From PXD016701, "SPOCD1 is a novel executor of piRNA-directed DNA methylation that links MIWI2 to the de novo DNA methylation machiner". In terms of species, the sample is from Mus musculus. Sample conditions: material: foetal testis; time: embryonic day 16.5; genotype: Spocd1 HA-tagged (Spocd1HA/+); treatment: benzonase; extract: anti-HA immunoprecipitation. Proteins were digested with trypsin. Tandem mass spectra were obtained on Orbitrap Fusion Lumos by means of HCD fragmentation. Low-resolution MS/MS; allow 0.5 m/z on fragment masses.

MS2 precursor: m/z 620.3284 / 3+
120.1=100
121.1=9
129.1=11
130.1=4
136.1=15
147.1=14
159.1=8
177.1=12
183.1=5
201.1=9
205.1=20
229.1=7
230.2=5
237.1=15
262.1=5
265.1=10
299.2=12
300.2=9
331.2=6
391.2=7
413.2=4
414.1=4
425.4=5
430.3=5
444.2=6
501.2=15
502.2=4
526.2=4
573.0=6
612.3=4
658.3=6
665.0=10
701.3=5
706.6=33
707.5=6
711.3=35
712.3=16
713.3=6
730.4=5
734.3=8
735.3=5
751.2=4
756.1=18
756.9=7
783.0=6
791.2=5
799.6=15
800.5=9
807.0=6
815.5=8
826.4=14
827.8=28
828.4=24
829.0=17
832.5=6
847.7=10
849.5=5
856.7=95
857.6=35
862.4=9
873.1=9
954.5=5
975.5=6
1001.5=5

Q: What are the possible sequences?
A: FGGSVGLWTKDPLGPAEK (99%)

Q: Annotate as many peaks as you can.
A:
120.1 → imm F
129.1 → y1-H2O
147.1 → y1
159.1 → imm W
177.1 → a2
205.1 → b2
262.1 → b3
331.2 → b4-H2O
430.3 → b5-H2O
444.2 → y4
501.2 → y5
502.2 → y5 isotope
612.3 → y11-H2O++
706.6 → y13++
711.3 → y7
712.3 → y7 isotope
756.1 → y14++
799.6 → y15++
826.4 → y8
827.8 → y16++
856.7 → y17++
954.5 → y9

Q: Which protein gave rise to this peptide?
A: Olfactomedin-like 3 (Olfml3, A0A0R4J086), residues 151 to 168.

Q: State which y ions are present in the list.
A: y1, y4, y5, y7, y8, y9, y13, y14, y15, y16 and y17.

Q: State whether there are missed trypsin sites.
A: Cleavage was missed after K10, for a total of 1.